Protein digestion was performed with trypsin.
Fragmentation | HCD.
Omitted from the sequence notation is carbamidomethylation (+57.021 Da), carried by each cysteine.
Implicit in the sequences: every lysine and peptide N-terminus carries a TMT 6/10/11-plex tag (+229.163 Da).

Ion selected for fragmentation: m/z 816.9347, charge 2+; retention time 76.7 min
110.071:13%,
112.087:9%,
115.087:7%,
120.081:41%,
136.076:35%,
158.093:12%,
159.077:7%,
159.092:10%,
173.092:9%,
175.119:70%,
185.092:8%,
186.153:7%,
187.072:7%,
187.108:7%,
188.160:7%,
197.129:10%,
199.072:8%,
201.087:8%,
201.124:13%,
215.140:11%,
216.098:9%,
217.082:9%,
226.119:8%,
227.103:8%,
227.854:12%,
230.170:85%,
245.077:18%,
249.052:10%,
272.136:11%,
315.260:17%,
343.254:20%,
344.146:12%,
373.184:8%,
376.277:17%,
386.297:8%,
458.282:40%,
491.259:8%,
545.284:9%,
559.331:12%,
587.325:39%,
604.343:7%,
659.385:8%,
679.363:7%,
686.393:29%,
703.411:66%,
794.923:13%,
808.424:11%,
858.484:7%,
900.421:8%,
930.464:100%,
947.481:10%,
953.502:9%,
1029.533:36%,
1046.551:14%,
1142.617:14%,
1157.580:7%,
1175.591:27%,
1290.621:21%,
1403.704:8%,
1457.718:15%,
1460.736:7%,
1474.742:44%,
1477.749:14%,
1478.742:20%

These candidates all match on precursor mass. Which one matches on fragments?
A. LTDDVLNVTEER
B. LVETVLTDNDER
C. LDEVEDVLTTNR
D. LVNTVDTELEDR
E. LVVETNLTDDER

LDEVEDVLTTNR, option C. For the b and y ions, the match counts are 4 for A, 3 for B, 15 for C, 3 for D and 3 for E.

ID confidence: 0.99
Peak annotations: 175.119 is y1 | 491.259 is y4 | 604.343 is y5 | 703.411 is y6 | 947.481 is y8 | 1046.551 is y9 | 1175.591 is y10 | 1290.621 is y11 | 343.254 is b1 | 458.282 is b2 | 587.325 is b3 | 686.393 is b4 | 930.464 is b6 | 1029.533 is b7 | 1142.617 is b8 | 158.093 is y1-NH3 | 272.136 is y2-NH3 | 373.184 is y3-NH3 | 1157.580 is y10-H2O | 315.260 is a1 | 559.331 is a3 | 808.424 is parent-NH3++ | 197.129 is int LT-H2O | 215.140 is int LT | 216.098 is int TN | 217.082 is int DE-CO | 245.077 is int DE | 344.146 is int DEV | 112.087 is immonium R-NH3 | 230.170 is tag ion